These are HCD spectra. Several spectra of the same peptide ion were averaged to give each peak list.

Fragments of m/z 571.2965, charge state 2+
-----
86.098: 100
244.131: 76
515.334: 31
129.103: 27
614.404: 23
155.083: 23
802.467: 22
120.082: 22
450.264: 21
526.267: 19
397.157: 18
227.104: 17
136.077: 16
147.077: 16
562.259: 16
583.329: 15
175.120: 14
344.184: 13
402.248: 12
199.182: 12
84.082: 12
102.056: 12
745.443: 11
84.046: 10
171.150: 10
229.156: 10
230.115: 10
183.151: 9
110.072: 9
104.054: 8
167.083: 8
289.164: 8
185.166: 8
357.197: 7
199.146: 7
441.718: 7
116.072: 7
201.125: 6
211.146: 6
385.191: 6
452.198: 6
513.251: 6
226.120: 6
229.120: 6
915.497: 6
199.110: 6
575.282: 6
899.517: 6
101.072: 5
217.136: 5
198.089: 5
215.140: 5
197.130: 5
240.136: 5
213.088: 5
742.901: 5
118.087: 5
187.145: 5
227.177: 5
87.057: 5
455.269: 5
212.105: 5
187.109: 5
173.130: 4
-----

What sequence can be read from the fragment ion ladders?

Neutral mass 1140.578 Da (precursor m/z 571.2965, 2+).

y series (read from the C-terminus; start 19.018, water plus a proton):
y1 175.120: +156.102 = R
y2 289.164: +114.044 = N
y3 402.248: +113.084 = L/I
y4 515.334: +113.086 = L/I
y5 614.404: +99.070 = V
y6 745.443: +131.039 = M
y7 802.467: +57.024 = G
y8 899.517: +97.050 = P
Whole peptide (MH+) minus the last y ion: 242.07 = residues not identified by this step

Combined: (242.07 Da)PGMVLLNR. These steps give only the mass of each gap. Leu and Ile weigh the same, so both are written L.

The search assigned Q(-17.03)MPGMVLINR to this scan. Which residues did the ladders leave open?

242.07: Q(-17.03)M, 242.073 by calculation
Peptide mass: 1140.578 Da (calculated).

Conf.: very strong
Labelled peaks: 175.120 -> y1, 289.164 -> y2, 402.248 -> y3, 515.334 -> y4, 614.404 -> y5, 745.443 -> y6, 802.467 -> y7, 899.517 -> y8, 450.264 -> y8^2, 397.157 -> b4, 84.046 -> a1, 385.191 -> PGMV internal, 86.098 -> L/I immonium, 87.057 -> N immonium, 104.054 -> M immonium